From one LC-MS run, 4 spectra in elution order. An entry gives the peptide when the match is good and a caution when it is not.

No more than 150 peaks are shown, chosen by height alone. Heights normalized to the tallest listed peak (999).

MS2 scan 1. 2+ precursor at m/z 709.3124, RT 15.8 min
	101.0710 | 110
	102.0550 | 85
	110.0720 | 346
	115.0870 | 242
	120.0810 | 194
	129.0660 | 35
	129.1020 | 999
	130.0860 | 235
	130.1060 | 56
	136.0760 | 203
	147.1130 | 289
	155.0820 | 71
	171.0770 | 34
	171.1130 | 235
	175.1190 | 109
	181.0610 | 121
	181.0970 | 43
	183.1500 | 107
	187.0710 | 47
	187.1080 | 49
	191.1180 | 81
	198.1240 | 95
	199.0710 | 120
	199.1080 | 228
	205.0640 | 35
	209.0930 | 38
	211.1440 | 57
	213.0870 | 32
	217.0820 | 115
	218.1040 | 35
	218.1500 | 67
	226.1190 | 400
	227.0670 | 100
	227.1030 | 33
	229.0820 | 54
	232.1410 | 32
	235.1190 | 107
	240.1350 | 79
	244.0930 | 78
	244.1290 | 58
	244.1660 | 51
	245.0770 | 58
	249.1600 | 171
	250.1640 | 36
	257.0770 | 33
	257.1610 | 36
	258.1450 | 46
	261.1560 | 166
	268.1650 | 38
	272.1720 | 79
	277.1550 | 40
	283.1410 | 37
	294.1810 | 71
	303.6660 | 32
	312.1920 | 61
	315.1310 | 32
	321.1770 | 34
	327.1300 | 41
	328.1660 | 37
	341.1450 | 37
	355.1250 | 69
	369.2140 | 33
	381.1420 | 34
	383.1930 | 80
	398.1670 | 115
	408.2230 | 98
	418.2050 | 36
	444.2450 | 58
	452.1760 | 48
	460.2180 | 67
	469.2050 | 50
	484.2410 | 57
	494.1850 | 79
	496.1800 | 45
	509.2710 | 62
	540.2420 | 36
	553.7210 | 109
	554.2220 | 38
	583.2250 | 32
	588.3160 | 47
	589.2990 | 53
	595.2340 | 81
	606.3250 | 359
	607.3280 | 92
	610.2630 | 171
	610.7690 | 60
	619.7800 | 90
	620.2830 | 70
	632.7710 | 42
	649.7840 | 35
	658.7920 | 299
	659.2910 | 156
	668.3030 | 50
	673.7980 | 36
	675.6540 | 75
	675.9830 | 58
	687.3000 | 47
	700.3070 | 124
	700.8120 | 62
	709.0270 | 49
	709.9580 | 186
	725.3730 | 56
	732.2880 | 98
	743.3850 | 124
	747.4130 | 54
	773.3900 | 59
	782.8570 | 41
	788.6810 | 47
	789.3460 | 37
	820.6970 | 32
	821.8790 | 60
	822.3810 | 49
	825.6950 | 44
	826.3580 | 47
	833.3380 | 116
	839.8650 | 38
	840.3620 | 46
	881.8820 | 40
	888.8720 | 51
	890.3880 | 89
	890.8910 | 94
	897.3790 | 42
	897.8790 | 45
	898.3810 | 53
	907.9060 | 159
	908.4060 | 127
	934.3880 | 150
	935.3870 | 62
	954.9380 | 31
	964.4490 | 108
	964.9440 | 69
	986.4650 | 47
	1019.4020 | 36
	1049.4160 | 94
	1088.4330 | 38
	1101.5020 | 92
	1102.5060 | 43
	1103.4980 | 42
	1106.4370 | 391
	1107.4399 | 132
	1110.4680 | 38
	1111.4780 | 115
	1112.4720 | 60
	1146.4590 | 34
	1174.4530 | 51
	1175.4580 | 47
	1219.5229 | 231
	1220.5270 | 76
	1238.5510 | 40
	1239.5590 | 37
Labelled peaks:
1106.4370: y9
110.0720: immonium H
658.7920: y11^2
171.1130: a2
1219.5229: y10
199.1080: b2
610.2630: y10^2
659.2910: y11^2 iso1
934.3880: y7
1107.4399: y9 iso1
700.3070: prec-H2O^2
833.3380: y6
553.7210: y9^2
175.1190: y1
732.2880: y5
1049.4160: y8
595.2340: y4
383.1930: int PLGD
272.1720: y2
494.1850: y3
1220.5270: y10 iso1
294.1810: b3-H2O
700.8120: prec-H2O^2 iso1
935.3870: y7 iso1
312.1920: b3
610.7690: y10^2 iso1
484.2410: b5
181.0970: b2-H2O
1088.4330: y9-H2O
268.1650: int PLG
554.2220: y9^2 iso1
649.7840: y11-H2O^2
1146.4590: b10
369.2140: b4
Ranked matches:
1. TPLGDTTHTC(cys)PR (prob. 0.90)
Monoisotopic mass: 1416.6126 Da
Order not fixed by the main ion series: none

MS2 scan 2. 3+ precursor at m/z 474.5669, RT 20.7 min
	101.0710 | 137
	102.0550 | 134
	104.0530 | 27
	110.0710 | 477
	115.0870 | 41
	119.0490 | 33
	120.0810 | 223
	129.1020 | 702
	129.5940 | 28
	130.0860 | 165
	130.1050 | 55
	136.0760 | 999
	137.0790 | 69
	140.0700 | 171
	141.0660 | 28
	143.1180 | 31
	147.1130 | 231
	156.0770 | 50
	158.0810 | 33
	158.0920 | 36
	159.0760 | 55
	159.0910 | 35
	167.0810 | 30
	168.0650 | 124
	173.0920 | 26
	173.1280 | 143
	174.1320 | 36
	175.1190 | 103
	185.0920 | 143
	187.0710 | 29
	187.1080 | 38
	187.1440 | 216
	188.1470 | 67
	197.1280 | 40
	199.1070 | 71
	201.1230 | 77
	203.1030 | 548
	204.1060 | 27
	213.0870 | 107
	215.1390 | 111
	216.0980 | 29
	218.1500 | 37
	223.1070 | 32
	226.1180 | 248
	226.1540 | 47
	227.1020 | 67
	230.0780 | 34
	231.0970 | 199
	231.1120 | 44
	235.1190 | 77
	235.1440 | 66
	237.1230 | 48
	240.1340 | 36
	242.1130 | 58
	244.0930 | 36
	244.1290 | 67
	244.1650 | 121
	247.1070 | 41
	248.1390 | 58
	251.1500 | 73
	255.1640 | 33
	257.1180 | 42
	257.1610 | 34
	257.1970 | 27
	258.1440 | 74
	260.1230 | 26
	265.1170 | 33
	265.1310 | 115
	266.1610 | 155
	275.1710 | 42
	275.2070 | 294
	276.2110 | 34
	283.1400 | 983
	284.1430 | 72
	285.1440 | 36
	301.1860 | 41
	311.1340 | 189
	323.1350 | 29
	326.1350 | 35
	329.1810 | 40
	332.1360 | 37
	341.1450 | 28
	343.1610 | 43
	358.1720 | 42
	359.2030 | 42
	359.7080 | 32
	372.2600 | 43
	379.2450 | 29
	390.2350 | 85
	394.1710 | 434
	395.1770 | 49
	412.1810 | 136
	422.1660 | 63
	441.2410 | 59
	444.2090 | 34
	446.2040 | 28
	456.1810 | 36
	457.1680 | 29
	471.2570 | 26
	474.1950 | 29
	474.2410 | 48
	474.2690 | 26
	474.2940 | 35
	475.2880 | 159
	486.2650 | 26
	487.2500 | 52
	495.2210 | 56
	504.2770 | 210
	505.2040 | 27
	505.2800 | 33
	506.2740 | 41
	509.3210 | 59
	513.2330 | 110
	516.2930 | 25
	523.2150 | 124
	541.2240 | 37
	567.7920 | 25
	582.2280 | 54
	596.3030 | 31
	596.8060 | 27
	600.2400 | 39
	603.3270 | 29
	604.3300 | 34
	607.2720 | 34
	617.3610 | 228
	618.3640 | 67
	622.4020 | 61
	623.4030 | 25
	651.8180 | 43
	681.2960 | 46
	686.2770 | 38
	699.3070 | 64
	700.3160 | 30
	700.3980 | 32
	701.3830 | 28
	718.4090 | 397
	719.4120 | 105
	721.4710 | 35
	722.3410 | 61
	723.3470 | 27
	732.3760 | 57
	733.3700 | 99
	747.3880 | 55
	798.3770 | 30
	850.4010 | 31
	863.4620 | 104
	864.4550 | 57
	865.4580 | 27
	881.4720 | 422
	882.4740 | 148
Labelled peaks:
136.0760: immonium Y
129.1020: y1-H2O
203.1030: a2
881.4720: y7
718.4090: y6
275.2070: y2
147.1130: y1
617.3610: y5
504.2770: y4
231.0970: b2
311.1340: int GD(-h2o)GV
130.0860: y1-NH3
882.4740: y7 iso1
102.0550: immonium E
523.2150: b6-H2O
513.2330: a6
213.0870: b2-H2O
719.4120: y6 iso1
863.4620: y7-H2O
390.2350: y3
137.0790: immonium Y iso1
244.1290: y4-NH3^2
618.3640: y5 iso1
441.2410: y7^2
130.1050: y1-H2O iso1
487.2500: y4-NH3
343.1610: int LND
651.8180: y12-H2O^2
358.1720: int NDK
329.1810: int TLN
187.1080: y3-NH3^2
686.2770: b7-H2O
541.2240: b6
444.2090: int TLND
276.2110: y2 iso1
505.2800: y4 iso1
700.3980: y6-H2O
596.3030: y11^2
701.3830: y6-NH3
129.5940: y2-NH3^2
204.1060: a2 iso1
257.1970: y2-H2O
596.8060: y11^2 iso1
260.1230: a3
471.2570: int LNDK
486.2650: y4-H2O
567.7920: y10^2
Ranked matches:
1. TEGD(-h2o)GVYTLNDKK (prob. 0.80)

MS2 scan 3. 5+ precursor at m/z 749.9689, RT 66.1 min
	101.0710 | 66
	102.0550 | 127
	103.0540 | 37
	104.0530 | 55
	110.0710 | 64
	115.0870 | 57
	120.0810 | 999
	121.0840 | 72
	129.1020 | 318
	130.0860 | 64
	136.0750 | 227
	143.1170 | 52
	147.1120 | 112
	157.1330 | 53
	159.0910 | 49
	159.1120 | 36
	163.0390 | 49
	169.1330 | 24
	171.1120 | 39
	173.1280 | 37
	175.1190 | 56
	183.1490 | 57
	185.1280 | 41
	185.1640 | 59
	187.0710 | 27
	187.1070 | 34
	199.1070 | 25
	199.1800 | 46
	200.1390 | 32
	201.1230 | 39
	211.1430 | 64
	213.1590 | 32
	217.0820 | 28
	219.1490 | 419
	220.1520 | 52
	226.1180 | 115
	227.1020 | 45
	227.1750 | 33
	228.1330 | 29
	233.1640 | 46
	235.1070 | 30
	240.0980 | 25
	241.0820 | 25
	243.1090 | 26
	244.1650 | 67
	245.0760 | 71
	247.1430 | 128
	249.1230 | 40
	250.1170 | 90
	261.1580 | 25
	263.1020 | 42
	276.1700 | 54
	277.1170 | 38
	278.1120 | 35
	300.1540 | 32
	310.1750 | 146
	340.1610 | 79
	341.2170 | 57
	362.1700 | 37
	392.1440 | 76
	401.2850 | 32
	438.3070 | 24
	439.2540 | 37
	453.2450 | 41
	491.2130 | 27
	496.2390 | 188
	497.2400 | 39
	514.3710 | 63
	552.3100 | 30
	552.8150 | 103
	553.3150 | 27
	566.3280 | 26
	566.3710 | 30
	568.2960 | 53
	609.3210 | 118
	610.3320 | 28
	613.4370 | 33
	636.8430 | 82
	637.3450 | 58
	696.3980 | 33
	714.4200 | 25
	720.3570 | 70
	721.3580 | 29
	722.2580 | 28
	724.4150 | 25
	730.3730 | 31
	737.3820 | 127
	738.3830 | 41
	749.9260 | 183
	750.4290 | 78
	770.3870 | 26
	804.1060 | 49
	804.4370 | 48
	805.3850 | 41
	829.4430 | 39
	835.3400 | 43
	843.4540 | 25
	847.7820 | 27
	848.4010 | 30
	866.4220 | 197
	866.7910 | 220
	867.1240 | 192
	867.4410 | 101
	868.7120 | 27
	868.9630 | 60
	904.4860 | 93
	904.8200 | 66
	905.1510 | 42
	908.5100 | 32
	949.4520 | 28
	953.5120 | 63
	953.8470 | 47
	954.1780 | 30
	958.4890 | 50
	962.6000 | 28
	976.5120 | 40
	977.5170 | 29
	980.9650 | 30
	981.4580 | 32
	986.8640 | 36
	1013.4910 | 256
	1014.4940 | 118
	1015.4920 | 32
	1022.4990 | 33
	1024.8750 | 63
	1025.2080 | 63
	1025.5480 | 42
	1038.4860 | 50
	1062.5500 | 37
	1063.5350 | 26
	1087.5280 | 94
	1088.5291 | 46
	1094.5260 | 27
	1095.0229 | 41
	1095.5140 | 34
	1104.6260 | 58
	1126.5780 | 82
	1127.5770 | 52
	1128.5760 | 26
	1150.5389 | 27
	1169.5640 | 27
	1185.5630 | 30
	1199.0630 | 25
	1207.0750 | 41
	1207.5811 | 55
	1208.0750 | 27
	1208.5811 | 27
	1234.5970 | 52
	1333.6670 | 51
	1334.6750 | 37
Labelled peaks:
120.0810: immonium F
219.1490: a2
129.1020: y1-H2O
1013.4910: y8
136.0750: immonium Y
866.4220: y7
496.2390: y4
310.1750: y2
247.1430: b2
737.3820: y6
102.0550: immonium E
1014.4940: y8 iso1
609.3210: y5
226.1180: int PQ
147.1120: y1
1126.5780: y9
340.1610: int PQN
392.1440: int FDE
121.0840: immonium F iso1
245.0760: int DE
720.3570: y6-NH3
101.0710: immonium Q
211.1430: int PL
130.0860: y1-NH3
185.1640: int LV-CO
183.1490: int PL-CO
341.2170: int NLI
1207.5811: y19^2 iso1
276.1700: int FK
568.2960: int PLVEE
143.1170: int LG-CO
220.1520: a2 iso1
1127.5770: y9 iso1
1333.6670: b11
233.1640: int LF-CO
199.1800: int LI-CO
227.1020: int EP
263.1020: int FD
1207.0750: y19^2
738.3830: y6 iso1
453.2450: int PQNL
1095.0229: y17^2 iso1
976.5120: b8
249.1230: int EF-CO
171.1120: int LG
497.2400: y4 iso1
277.1170: int EF
1334.6750: b11 iso1
362.1700: b3
439.2540: int PLVE
227.1750: int LI
981.4580: y15^2 iso1
200.1390: int NL-CO
300.1540: int LGE
1015.4920: y8 iso2
213.1590: int LV
980.9650: y15^2
235.1070: int FD-CO
721.3580: y6-NH3 iso1
977.5170: b8 iso1
228.1330: int NL
217.0820: int DE-CO
1094.5260: y17^2
187.0710: int GE
1208.5811: y19^2 iso3
1208.0750: y19^2 iso2
491.2130: b4
566.3280: int PQNLI
1128.5760: y9 iso2
243.1090: int QN
199.1070: int EP-CO
261.1580: int LF
438.3070: int KPLV
Ranked matches:
1. VFDEFKPLVEEPQNLIKQNC(cys)ELFEQLGEYK (prob. 0.35)

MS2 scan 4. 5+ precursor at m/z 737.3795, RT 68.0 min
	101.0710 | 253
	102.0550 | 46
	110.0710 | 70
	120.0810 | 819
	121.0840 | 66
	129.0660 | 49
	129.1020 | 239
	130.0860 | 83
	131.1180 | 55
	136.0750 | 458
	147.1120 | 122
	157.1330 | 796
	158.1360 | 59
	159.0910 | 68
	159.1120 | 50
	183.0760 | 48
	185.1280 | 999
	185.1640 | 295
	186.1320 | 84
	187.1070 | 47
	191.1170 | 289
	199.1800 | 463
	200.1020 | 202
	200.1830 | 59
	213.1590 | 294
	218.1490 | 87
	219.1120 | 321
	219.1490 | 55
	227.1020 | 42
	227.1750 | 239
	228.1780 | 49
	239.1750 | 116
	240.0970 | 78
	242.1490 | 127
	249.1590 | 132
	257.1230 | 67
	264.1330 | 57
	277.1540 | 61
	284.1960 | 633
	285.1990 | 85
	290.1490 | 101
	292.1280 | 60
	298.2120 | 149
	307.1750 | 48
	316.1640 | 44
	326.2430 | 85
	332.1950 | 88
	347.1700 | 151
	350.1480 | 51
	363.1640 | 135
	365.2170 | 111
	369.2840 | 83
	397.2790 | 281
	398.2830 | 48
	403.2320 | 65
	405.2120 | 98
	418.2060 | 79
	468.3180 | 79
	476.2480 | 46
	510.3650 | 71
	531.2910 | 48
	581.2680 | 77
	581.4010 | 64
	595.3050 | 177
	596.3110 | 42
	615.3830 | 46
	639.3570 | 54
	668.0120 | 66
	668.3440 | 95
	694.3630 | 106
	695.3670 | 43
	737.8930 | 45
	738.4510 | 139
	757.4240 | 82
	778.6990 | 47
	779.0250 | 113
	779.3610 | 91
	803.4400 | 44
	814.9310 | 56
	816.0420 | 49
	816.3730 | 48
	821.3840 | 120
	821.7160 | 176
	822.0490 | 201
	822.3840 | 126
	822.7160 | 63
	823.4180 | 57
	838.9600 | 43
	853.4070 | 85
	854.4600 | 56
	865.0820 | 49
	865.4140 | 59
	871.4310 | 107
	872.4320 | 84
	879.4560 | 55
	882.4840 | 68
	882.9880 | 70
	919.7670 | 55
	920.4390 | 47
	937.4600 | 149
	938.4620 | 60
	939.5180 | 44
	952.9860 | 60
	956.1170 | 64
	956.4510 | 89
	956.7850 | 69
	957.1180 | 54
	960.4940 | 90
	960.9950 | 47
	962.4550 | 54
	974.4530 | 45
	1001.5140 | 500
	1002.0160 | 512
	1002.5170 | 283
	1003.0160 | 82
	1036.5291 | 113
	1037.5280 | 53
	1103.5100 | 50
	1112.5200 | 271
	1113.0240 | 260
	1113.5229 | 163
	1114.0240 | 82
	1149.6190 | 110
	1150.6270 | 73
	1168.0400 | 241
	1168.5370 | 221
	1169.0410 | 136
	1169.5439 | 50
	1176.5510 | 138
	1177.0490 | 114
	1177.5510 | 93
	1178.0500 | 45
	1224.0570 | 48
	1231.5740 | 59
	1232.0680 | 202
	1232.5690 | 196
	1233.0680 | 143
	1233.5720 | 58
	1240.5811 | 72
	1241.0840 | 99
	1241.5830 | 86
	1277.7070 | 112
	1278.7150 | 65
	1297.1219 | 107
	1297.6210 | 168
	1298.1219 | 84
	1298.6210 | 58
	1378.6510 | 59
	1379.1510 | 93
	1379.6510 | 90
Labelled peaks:
185.1280: b2
120.0810: immonium F
157.1330: a2
284.1960: b3
1002.0160: y17^2 iso1
1001.5140: y17^2
199.1800: int LI-CO
136.0750: immonium Y
219.1120: int AF
185.1640: int LV-CO
213.1590: int LV
191.1170: int AF-CO
1002.5170: y17^2 iso2
397.2790: b4
1112.5200: y18^2
1113.0240: y18^2 iso1
101.0710: immonium Q
1168.0400: y19-NH3^2
227.1750: int LI
129.1020: y1-H2O
1168.5370: y19-NH3^2 iso1
1232.0680: y20-NH3^2
200.1020: int AQ
1232.5690: y20-NH3^2 iso1
595.3050: y5
1297.6210: y21^2 iso1
1113.5229: y18^2 iso2
347.1700: int FAQ
298.2120: int LIA
937.4600: y8
1233.0680: y20-NH3^2 iso2
1176.5510: y19^2
1169.0410: y19-NH3^2 iso2
363.1640: int AQY
249.1590: int YL-CO
242.1490: int LQ
147.1120: y1
1177.0490: y19^2 iso1
1036.5291: y9
1277.7070: y11
365.2170: y3
1149.6190: y10
1297.1219: y21^2
290.1490: int AFA
1241.0840: y20^2 iso1
405.2120: int QYL
668.3440: y17^3 iso1
1177.5510: y19^2 iso2
1379.1510: y22^2 iso1
1379.6510: y22^2 iso2
332.1950: int IAF
218.1490: y2
1241.5830: y20^2 iso2
326.2430: int LVL
285.1990: b3 iso1
1298.1219: y21^2 iso2
186.1320: b2 iso1
369.2840: a4
130.0860: y1-NH3
1114.0240: y18^2 iso3
1003.0160: y17^2 iso3
757.4240: y13^2
418.2060: int AFAQ
1150.6270: y10 iso1
1240.5811: y20^2
510.3650: b5
110.0710: immonium H
257.1230: int QQ
121.0840: immonium F iso1
668.0120: y17^3
403.2320: int IAFA
1278.7150: y11 iso1
581.4010: b6
277.1540: int YL
292.1280: int QY
938.4620: y8 iso1
952.9860: y16^2
158.1360: a2 iso1
1231.5740: y20-H2O^2
200.1830: int LI-CO iso1
1378.6510: y22^2
865.4140: y21^3 iso1
1298.6210: y21^2 iso3
1233.5720: y20-NH3^2 iso3
823.4180: y7
264.1330: int QY-CO
814.9310: y14^2
879.4560: y15^2
639.3570: y11^2
1037.5280: y9 iso1
1169.5439: y19-NH3^2 iso3
1103.5100: y18-H2O^2
228.1780: int LI iso1
865.0820: y21^3
398.2830: b4 iso1
920.4390: y8-NH3
102.0550: immonium E
476.2480: y4-H2O
1178.0500: y19^2 iso3
596.3110: y5 iso1
Ranked matches:
1. ALVLIAFAQYLQQC(cys)PFEDHVKLVNEVTEFAK (prob. 0.90)
Monoisotopic mass: 3681.8575 Da
Order not fixed by the main ion series: A1-L2, F7-Q9, H19-V20, E25-V26, T27-E28

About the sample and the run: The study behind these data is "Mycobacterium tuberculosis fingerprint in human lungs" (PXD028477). Species in the dataset: Homo sapiens and Mycobacterium tuberculosis H37Rv. The sample: material: exhaled breath condensate; extract: total protein, trypsin digest. The peptides result from digestion with trypsin. For these measurements the instrument was Q Exactive HF-X.